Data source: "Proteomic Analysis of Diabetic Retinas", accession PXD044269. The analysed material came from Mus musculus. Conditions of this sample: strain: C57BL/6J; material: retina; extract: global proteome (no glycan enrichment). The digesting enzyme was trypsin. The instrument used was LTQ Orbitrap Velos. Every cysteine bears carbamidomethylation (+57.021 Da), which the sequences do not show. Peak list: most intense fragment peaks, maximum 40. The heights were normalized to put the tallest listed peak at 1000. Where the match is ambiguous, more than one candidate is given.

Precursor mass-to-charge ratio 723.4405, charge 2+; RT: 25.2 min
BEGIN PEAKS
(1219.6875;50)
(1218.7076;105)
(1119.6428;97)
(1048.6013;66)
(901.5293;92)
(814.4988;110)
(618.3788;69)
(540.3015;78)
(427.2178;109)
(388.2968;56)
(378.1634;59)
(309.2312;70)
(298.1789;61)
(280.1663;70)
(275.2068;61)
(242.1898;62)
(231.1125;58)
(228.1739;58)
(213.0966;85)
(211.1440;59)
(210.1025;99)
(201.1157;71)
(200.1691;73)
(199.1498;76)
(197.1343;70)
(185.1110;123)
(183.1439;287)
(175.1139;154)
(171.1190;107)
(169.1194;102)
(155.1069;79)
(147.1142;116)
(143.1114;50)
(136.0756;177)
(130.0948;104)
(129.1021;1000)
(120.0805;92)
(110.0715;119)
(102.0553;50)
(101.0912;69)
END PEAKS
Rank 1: KVVAFSPVTELKK (firm)
Modifications: none | Calculated monoisotopic mass: 1444.8654 Da | Matched intensity: 51% | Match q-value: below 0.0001 | Protein match: ATP-dependent 6-phosphofructokinase, liver type (Pfkl, P12382) | Residues: 715-727 | Organism: Mus musculus | Stretches of unproven order: K1-V2, P7-V8, T9-E10
Peak annotations:
102.0553,immonium E
120.0805,immonium F
129.1021,y1-H2O
147.1142,y1
211.1440,b2-NH3
228.1739,b2
275.2068,y2
309.2312,b3-H2O
388.2968,y3
427.2178,internal PVTE
540.3015,internal PVTEL
618.3788,y5
814.4988,y7
901.5293,y8
1048.6013,y9
1119.6428,y10
1218.7076,y11